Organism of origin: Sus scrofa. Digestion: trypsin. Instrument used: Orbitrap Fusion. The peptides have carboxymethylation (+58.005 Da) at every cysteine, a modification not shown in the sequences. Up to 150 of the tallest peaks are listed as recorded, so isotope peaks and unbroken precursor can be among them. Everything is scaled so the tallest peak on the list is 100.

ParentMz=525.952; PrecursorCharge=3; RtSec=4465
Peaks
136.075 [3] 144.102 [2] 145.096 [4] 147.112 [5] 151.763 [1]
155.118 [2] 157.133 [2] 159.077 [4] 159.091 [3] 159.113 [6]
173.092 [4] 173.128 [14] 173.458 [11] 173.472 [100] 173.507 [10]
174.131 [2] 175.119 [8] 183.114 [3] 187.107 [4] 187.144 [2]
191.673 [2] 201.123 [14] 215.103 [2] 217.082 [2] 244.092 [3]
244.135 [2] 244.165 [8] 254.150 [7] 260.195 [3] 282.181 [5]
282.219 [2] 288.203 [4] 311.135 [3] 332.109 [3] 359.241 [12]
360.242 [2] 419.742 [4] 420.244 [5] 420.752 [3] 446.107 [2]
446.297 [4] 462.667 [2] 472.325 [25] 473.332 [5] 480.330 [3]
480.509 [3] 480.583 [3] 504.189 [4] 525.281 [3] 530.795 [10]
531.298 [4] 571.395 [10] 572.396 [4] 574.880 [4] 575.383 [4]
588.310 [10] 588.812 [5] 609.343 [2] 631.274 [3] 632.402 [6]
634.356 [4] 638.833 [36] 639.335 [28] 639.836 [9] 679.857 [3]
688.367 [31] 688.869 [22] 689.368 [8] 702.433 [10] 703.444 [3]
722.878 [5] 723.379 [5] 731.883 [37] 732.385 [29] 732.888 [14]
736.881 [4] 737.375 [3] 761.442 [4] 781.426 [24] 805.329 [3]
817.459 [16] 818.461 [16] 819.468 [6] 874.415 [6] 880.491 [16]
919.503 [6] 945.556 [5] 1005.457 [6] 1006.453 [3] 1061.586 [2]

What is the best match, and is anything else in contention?
LSVTDDKDMVLALR
Conf.: 99%

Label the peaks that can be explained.
175.119 (y1) | 288.203 (y2) | 359.241 (y3) | 472.325 (y4) | 571.395 (y5) | 702.433 (y6) | 817.459 (y7) | 945.556 (y8) | 530.795 (y9^2) | 588.310 (y10^2) | 638.833 (y11^2) | 688.367 (y12^2) | 731.883 (y13^2) | 201.123 (b2) | 874.415 (b8) | 1005.457 (b9) | 679.857 (y12-NH3^2) | 722.878 (y13-H2O^2) | 183.114 (b2-H2O) | 282.181 (b3-H2O) | 173.128 (a2) | 159.113 (internal SV-CO) | 187.107 (internal SV) | 217.082 (internal TD) | 332.109 (internal TDD) | 360.242 (y3 iso1) | 473.332 (y4 iso1) | 531.298 (y9^2 iso1) | 572.396 (y5 iso1) | 588.812 (y10^2 iso1) | 639.335 (y11^2 iso1) | 639.836 (y11^2 iso2) | 688.869 (y12^2 iso1) | 689.368 (y12^2 iso2) | 723.379 (y13-H2O^2 iso1) | 732.385 (y13^2 iso1) | 732.888 (y13^2 iso2) | 1006.453 (b9 iso1)
Likely interfering peptide: VDQSILTGESVSVIK, charge 3, m/z 525.63; its peaks: 147.112 (y1) | 215.103 (b2) | 260.195 (y2) | 446.297 (y4) | 632.402 (y6) | 761.442 (y7) | 818.461 (y8)